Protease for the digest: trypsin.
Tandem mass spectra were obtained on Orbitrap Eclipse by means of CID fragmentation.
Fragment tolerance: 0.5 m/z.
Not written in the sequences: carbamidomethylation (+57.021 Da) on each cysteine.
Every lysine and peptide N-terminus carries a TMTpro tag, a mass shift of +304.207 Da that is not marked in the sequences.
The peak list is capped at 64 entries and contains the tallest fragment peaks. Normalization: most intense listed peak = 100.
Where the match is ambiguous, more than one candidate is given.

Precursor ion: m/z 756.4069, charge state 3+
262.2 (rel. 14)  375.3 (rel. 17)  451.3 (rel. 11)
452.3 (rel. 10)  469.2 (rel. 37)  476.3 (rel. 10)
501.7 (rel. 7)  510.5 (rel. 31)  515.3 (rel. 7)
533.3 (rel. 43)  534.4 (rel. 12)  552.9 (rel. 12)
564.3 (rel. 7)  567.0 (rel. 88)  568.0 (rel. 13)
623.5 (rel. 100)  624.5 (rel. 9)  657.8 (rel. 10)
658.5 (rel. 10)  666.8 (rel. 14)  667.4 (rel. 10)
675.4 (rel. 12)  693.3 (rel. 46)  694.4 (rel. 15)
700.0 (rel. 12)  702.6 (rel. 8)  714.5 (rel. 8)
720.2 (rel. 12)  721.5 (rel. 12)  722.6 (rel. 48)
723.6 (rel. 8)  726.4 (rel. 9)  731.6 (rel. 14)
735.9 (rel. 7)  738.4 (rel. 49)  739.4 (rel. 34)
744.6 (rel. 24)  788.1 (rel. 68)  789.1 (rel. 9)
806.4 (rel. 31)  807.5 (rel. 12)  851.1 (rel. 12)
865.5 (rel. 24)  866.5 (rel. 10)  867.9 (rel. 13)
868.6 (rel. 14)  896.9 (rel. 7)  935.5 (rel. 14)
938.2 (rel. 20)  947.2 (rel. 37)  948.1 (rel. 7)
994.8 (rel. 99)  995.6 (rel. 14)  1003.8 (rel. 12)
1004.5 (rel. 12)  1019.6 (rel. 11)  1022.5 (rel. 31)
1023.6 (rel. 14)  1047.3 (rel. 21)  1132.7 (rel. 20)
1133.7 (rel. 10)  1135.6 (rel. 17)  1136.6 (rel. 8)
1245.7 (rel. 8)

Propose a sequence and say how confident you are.
AFLDNPGILSELCGTLSR
P(correct): 99%

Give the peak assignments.
y2 at 262.2, y3 at 375.3, y4 at 476.3, b7(2+) at 510.5, y5-H2O at 515.3, y5 at 533.3, y5 isotope at 534.4, b8(2+) at 567.0, b9(2+) at 623.5, b10(2+) at 666.8, y6-H2O at 675.4, y6 at 693.3, y6 isotope at 694.4, b11-H2O(2+) at 722.6, b11(2+) at 731.6, b12(2+) at 788.1, y7 at 806.4, y7 isotope at 807.5, b5 at 865.5, b5 isotope at 866.5, b13(2+) at 867.9, b14(2+) at 896.9, y8 at 935.5, b15-H2O(2+) or y17-NH3(2+) at 938.2, b15(2+) at 947.2, b16-H2O(2+) at 994.8, b16(2+) at 1003.8, y9-H2O at 1004.5, b7 at 1019.6, y9 at 1022.5, y9 isotope at 1023.6, b17(2+) at 1047.3, b8 at 1132.7, b8 isotope at 1133.7, y10 at 1135.6, y10 isotope at 1136.6, b9 at 1245.7

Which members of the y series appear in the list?
y2, y3, y4, y5, y6, y7, y8, y9 and y10.

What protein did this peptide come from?
Armadillo repeat-containing protein 6 (ARMC6, Q6NXE6), residues 285 to 302.